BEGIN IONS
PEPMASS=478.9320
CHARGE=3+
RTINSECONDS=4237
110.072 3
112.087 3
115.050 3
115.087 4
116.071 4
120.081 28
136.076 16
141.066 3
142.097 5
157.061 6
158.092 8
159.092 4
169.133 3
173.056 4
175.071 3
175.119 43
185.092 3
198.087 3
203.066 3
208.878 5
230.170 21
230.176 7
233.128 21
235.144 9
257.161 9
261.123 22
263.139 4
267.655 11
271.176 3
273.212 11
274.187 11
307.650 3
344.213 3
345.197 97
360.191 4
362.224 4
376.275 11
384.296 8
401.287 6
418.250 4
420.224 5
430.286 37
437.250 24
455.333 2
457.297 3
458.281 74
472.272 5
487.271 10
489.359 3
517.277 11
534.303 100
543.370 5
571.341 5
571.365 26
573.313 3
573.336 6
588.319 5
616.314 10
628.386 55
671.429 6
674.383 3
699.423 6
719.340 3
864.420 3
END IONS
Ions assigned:
534.303: y4
345.197: b1
458.281: b2
628.386: b4
175.119: y1
430.286: a2
571.365: b3
437.250: y3
261.123: PY internal
233.128: PY-CO internal
230.170: tag ion
136.076: Y immonium
267.655: y4^2+
274.187: y2
517.277: y4-NH3
235.144: YV-CO internal
257.161: y2-NH3
158.092: y1-NH3
671.429: a5
699.423: b5
543.370: a3
420.224: y3-NH3
360.191: PYV internal
263.139: YV internal
719.340: y6-NH3
203.066: SD internal
864.420: y8
112.087: R-NH3 immonium
175.071: SD-CO internal
Putative peptide: [TMT6plex]-DILGASDPYVR (0.99)
Molecular formula: C61[13C]4H104N15[15N]O20
Calculated mass: 1433.7717 Da
Precursor error: +1.7 ppm
Share of listed intensity explained: 77%
Taxon: Homo sapiens
Order taken from the database: S6-D7

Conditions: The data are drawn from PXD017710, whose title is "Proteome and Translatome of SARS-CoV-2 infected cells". Organism(s): Homo sapiens. Recorded for this sample: run type: fraction series; material: cells; fraction: 3. The digest was prepared with trypsin. The instrument was Q Exactive HF, and the fragmentation method was HCD.